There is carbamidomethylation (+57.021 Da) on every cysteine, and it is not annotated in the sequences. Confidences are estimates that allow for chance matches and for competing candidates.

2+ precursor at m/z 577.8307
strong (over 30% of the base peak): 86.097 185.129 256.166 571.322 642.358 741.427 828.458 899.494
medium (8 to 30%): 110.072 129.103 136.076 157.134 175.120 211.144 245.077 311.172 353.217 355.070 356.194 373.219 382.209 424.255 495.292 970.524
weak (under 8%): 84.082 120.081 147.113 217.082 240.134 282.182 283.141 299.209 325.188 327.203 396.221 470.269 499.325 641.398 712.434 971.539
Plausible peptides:
1. LAAASVAPTPTR 99%
PTMs: none; Chemical formula: C50H87N15O16; Calculated monoisotopic mass: 1153.6455 Da; Backbone bonds with an ion: 8 of 11; Organism: Verticillium dahliae; Observed mass: 1153.647 Da
Fragment assignments:
86.10	L/I immonium
157.13	a2
175.12	y1
185.13	b2
256.17	b3
299.21	a4
327.20	b4
356.19	y3-NH3
373.22	y3
396.22	b5-H2O
495.29	b6-H2O
571.32	y5
642.36	y6
741.43	y7
828.46	y8
899.49	y9
970.52	y10

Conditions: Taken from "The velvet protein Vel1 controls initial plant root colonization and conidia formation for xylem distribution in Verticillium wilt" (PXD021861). organism=Verticillium dahliae JR2. The sample: strain: JR2; material: mycelium; medium: potato dextrose medium; time: 72 h growth; extract: GFP-Trap affinity pull-down. The digesting enzyme was trypsin. Run on Q Exactive HF. Multiply charged fragments may be listed at their singly charged m/z, since the data were charge-deconvoluted.